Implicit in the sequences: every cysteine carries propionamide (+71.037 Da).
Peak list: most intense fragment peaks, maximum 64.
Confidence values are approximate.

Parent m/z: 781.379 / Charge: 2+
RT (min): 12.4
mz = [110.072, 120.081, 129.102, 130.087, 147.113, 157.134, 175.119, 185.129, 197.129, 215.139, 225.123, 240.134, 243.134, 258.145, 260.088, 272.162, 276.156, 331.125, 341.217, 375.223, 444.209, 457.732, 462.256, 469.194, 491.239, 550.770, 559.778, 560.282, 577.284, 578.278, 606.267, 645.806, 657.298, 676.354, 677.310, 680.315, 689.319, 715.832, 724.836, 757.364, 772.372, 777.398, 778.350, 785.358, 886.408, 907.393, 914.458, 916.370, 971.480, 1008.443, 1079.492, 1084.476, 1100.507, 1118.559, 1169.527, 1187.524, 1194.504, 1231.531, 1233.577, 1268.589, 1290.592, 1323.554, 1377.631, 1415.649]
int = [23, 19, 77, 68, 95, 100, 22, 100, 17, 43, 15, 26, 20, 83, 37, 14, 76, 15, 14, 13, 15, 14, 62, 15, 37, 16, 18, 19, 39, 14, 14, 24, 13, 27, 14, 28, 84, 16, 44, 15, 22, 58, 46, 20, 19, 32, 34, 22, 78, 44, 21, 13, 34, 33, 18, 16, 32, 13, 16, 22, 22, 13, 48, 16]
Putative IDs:
- LASGDFGHTVDSVEK | confident
Mods: none
Elemental formula: C67H104N18O25
Calculated monoisotopic mass: 1560.7420 Da
Explained intensity: 76%
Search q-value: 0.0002
Measured neutral mass: 1560.743 Da
Residues the ladder does not order: none
Annotated peaks: a_2 (157.134) | b_2 (185.129) | y_1 (147.113) | y_13^2 (689.319) | y_2-H2O (258.145) | y_9 (971.480) | y_1-H2O (129.102) | y_2 (276.156) | y_1-NH3 (130.087) | y_4 (462.256) | y_7 (777.398) | y_13 (1377.631) | y_14^2 (724.836) | y_5 (577.284) | int. SGD (260.088) | y_8 (914.458) | b_11 (1100.507) | y_10 (1118.559) | y_13-H2O^2 (680.315) | y_6 (676.354) | y_12^2 (645.806) | imm(H) (110.072) | y_12 (1290.592) | precursor-H2O^2 (772.372) | b_13-H2O (1268.589) | b_8 (785.358) | b_9 (886.408) | imm(F) (120.081) | y_10^2 13C (560.282) | y_10^2 (559.778) | b_12-H2O (1169.527) | y_14-H2O^2 (715.832) | y_10-H2O^2 (550.770) | b_12 (1187.524) | y_11 (1233.577) | b_14 (1415.649) | a_8 (757.364) | b_5 (444.209) | int. ASGD (331.125) | b_3 (272.162) | y_8^2 (457.732) | y_3 (375.223)

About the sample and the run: The sample material stems from Homo sapiens. Recorded for this sample: material: cerebral thrombus; clinical group: acute ischemic stroke with large vessel occlusion; treatment: mechanical thrombectomy; extract: gel portion 130-40 kDa, in-gel tryptic digest. Enzyme used for proteolysis: trypsin. MS instrument: Q Exactive | fragmentation: HCD.